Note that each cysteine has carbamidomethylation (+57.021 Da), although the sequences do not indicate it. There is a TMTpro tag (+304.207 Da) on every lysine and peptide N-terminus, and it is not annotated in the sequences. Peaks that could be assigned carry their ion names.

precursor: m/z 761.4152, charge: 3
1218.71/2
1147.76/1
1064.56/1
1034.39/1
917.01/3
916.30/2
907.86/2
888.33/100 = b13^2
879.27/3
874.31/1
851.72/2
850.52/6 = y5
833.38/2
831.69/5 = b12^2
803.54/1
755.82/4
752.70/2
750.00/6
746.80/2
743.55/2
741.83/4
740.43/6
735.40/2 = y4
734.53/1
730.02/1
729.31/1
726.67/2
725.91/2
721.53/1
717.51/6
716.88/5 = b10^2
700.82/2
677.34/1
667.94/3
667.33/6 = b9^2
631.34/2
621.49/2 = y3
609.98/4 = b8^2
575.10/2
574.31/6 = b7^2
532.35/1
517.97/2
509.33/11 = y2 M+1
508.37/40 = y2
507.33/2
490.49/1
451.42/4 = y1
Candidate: QVVDCQLADVN[+0.9840]NIGK
Estimated confidence: highly likely
Could also be: none
Chemical formula: C85[13C]14H166N22[15N]4O32S
Theoretical neutral mass: 2281.2233 Da
Precursor mass error: +0.2 ppm
Share of listed intensity explained: 71%
Source protein: Cytosol aminopeptidase (LAP3, P28838)
Residues: 441-455
Observed mass: 2281.224 Da

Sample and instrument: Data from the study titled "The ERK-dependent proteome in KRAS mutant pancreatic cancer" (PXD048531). Derived from Homo sapiens. Conditions of this sample: material: cultured cells; health: pancreatic ductal adenocarcinoma (KRAS mutant); extract: total peptides (global proteome); multiplexed conditions: SCH772984 1 uM vs vehicle (DMSO), 1 h and 24 h; fraction: 16. Protein digestion was performed with trypsin. Which instrument and fragmentation? Orbitrap Fusion Lumos and CID. The fragment scans are low resolution (about ±0.5 m/z).